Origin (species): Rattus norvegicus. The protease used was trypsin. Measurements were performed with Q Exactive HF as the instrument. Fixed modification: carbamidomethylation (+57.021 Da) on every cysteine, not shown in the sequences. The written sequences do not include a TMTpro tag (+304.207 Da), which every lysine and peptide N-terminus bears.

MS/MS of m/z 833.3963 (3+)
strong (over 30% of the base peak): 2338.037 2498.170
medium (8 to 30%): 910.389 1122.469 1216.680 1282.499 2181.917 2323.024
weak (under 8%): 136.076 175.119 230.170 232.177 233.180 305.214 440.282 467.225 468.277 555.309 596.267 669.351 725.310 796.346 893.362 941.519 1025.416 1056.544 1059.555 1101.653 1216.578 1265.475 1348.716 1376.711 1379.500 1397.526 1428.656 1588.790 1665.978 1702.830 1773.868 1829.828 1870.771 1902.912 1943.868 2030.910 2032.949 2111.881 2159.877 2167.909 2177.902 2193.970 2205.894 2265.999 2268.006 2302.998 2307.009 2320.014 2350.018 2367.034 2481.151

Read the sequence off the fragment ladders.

The neutral mass is 2497.167 Da for the 3+ precursor at m/z 833.3963.

y ladder, starting at 19.018 for water plus a proton, read from the C-terminus:
y1 175.119: +156.101 = R
y3 467.225: +292.106 = perhaps E + Y (order unknown)
y4 596.267: +129.042 = E
y5 725.310: +129.043 = E
y6 796.346: +71.036 = A
y7 910.389: +114.043 = N
y8 1025.416: +115.027 = D
y9 1122.469: +97.053 = P
y10 1282.499: +160.030 = C(+57.02)
y11 1397.526: +115.027 = D
y12 1829.828: +432.302 = K(+304.21)
y13 1943.868: +114.040 = N
y14 2030.910: +87.042 = S
Taking the last y ion from MH+ leaves 467.26 = Y with the terminal +304.21

Here is the b series, read from the N-terminus and starting from a proton (1.007):
b1 468.277: +467.270 = Y with the terminal +304.21
b2 555.309: +87.032 = S
b3 669.351: +114.042 = N
b4 1101.653: +432.302 = K(+304.21)
b5 1216.680: +115.027 = D
b6 1376.711: +160.031 = C(+57.02)
b8 1588.790: +212.079 = perhaps D + P (order unknown)
b9 1702.830: +114.040 = N
b10 1773.868: +71.038 = A
b11 1902.912: +129.044 = E

These singly charged ions give only part of the sequence: YSNKDCPDNAEE<292.106>R.

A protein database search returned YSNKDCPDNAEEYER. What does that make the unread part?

YE accounts for the 292.106 gap (calc. 292.106).
Whole peptide: calculated 2497.168 Da, measured 2497.167.

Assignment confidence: high
Peak annotations: 175.119: y_1, 467.225: y_3, 596.267: y_4, 725.310: y_5, 796.346: y_6, 910.389: y_7, 1025.416: y_8, 1122.469: y_9, 1282.499: y_10, 1397.526: y_11, 1829.828: y_12, 1943.868: y_13, 2030.910: y_14, 468.277: b_1, 555.309: b_2, 669.351: b_3, 1101.653: b_4, 1216.680: b_5, 1376.711: b_6, 1588.790: b_8, 1702.830: b_9, 1773.868: b_10, 1902.912: b_11, 893.362: y_7-NH3, 1265.475: y_10-NH3, 440.282: a_1, 1348.716: a_6, 2498.170: precursor, 136.076: immonium Y, 305.214: whole tag